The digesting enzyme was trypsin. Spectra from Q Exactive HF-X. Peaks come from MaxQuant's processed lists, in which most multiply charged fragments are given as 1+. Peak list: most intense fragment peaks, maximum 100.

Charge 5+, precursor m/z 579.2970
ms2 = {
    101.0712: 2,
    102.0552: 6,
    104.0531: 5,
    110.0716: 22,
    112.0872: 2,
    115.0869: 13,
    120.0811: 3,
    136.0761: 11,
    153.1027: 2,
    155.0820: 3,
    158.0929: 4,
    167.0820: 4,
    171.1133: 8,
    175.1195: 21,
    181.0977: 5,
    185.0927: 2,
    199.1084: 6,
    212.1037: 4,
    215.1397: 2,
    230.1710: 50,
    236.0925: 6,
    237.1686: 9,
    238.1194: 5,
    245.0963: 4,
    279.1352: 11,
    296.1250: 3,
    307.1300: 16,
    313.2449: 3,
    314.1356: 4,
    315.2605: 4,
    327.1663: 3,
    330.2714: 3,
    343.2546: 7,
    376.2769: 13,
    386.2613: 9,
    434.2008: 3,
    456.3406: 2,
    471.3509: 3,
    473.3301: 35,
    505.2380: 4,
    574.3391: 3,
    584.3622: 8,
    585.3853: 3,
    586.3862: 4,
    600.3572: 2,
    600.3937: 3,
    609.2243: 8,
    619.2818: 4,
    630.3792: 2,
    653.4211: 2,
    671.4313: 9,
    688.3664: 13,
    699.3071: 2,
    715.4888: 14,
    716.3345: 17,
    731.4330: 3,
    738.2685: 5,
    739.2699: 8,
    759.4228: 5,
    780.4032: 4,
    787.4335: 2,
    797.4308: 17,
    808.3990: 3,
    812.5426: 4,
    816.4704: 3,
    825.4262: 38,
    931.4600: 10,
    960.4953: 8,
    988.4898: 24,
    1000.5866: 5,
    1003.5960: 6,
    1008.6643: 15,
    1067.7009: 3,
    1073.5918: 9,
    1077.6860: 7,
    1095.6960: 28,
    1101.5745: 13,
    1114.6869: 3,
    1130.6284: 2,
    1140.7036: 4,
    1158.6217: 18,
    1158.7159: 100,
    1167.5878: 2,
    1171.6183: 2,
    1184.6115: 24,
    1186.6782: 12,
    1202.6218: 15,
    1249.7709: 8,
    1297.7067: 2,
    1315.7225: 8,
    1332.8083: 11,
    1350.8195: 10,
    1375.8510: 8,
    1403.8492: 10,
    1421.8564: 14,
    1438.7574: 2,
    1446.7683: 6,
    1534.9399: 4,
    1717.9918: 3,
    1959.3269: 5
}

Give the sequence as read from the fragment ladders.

Since the precursor at m/z 579.2970 has charge 5+, its neutral mass is 2891.449 Da.

y series, C-terminal residue first, counted from water plus a proton (19.018):
y1 175.1195: +156.1017 = R
y(n) 434.2008: +259.0813 = a gap that may be C(+57.02) + V, or M + Q (this step gives no order)
y(n) 505.2380: +71.0372 = A
y(n) 619.2818: +114.0438 = N
y(n) 716.3345: +97.0527 = P
y(n) 1073.5918: +357.2573 = K(+229.16)
y(n) 1186.6782: +113.0864 = L/I
y(n) 1315.7225: +129.0443 = E
y(n) 1446.7683: +131.0458 = M
The whole peptide (MH+) lies 1445.69 above the last y ion, matching an unassigned stretch

b series, read from the N-terminus, starting from a proton (1.007):
b1 343.2546: +342.2473 = L/I with the terminal +229.16
b(n) 688.3664: +345.1118 = an unassigned stretch
b(n) 825.4262: +137.0598 = H
b(n) 988.4898: +163.0636 = Y
b(n) 1101.5745: +113.0847 = L/I
b(n) 1202.6218: +101.0473 = T

Across the two ladders, b 1202.6218 to the complement of y 1446.7683: 244.07 = a gap that may be D + E, or M(+15.99) + P (this step gives no order)

What the steps support is (+229.16)-L(345.1118 Da)HYLT(244.07 Da)MELK(+229.16)PNA(259.0813 Da)R; they leave the rest open. Leu and Ile weigh the same, so both are written L.

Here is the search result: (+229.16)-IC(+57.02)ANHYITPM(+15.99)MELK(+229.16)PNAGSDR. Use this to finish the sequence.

345.1118 = C(+57.02)AN (calculated 345.111)
244.07 = PM(+15.99) (calculated 244.088)
259.0813 = GSD (calculated 259.080)
The whole peptide comes to 2891.450 Da, against 2891.449 measured.

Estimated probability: 0.90
Could also be: (+229.16)-IC(+57.02)ANHYITPMM(+15.99)ELK(+229.16)PNAGSDR - 0.10
Assigned peaks for the first candidate:
m/z 230.1710: cleaved tag
m/z 825.4262: b5
m/z 988.4898: b6
m/z 1184.6115: b8-H2O
m/z 110.0716: immonium H
m/z 175.1195: y1
m/z 716.3345: y7
m/z 797.4308: a5
m/z 1202.6218: b8
m/z 688.3664: b4
m/z 1101.5745: b7
m/z 1186.6782: y9
m/z 136.0761: immonium Y
m/z 1073.5918: y8
m/z 960.4953: a6
m/z 1315.7225: y10
m/z 343.2546: b1
m/z 102.0552: immonium E
m/z 1446.7683: y11
m/z 104.0531: immonium M
m/z 315.2605: a1
m/z 158.0929: y1-NH3
m/z 619.2818: y6
m/z 505.2380: y5
m/z 731.4330: MELK(+229.16) internal
m/z 434.2008: y4
m/z 808.3990: b5-NH3
m/z 600.3937: ELK(+229.16) internal
m/z 699.3071: y7-NH3
m/z 112.0872: immonium R-NH3
m/z 1297.7067: y10-H2O